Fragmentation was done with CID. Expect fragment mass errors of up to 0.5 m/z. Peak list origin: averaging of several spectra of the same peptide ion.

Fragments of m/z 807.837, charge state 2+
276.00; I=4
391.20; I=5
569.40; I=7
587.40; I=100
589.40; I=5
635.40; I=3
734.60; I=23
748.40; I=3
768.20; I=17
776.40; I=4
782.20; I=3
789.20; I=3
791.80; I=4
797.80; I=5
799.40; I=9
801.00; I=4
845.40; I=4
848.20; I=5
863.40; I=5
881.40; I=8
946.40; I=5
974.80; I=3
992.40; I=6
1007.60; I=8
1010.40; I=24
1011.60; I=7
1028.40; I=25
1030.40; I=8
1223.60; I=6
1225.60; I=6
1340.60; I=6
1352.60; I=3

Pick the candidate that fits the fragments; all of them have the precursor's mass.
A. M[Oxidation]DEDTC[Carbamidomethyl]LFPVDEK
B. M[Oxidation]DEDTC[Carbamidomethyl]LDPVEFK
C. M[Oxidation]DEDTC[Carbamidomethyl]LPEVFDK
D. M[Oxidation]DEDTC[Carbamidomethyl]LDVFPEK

A: M[Oxidation]DEDTC[Carbamidomethyl]LFPVDEK. Matching b and y ions: 10 for A, 6 for B, 6 for C and 7 for D.

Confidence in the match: 99%
Marked peaks:
y2: 276.00
y3: 391.20
y5-H2O: 569.40
y5: 587.40
y6 or y12++: 734.60
b6: 768.20
b7-H2O: 863.40
b7: 881.40
y8: 1007.60
b8-H2O: 1010.40
b8-H2O M+1: 1011.60
b8: 1028.40
y10: 1223.60
y11: 1352.60